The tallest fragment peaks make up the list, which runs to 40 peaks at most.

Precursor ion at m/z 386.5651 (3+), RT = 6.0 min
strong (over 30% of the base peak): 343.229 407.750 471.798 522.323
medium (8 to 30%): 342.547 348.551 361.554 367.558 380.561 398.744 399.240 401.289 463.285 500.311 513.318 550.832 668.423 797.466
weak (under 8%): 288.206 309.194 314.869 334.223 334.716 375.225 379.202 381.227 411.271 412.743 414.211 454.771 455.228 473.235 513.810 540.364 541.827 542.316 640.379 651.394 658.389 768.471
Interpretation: GGTKEQRILR - near certain
PTMs: none | Chemical formula: C48H88N18O15 | Calculated mass: 1156.6677 Da | Matched intensity: 86% | Backbone bonds with an ion: 7 of 9 | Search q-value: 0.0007 | Source protein: Catechol O-methyltransferase (Comt, O88587) | Position in protein: 45-54 | Order not shown by the fragments: Q6-R7, L9-R10
Ion assignments:
288.206 → y2
314.869 → y7 3+
334.716 → y5-NH3 2+
343.229 → y5 2+
348.551 → y8 3+
367.558 → y9 3+
379.202 → b7 2+
380.561 → precursor-H2O 3+
398.744 → y6-H2O 2+
399.240 → y6-NH3 2+
401.289 → y3
407.750 → y6 2+
414.211 → EQR internal
455.228 → b5-H2O
463.285 → y7-NH3 2+
471.798 → y7 2+
473.235 → b5
513.318 → y8-H2O 2+
513.810 → y8-NH3 2+
522.323 → y8 2+
540.364 → y4-NH3
541.827 → y9-H2O 2+
542.316 → y9-NH3 2+
550.832 → y9 2+
668.423 → y5-NH3
797.466 → y6-NH3

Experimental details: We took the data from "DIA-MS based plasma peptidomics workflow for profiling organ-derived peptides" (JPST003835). Derived from Mus musculus. Sample details: material: liver; extract: endogenous peptide extract. The peptides under study were measured in the absence of a protease digestion step. The spectra were recorded on timsTOF HT.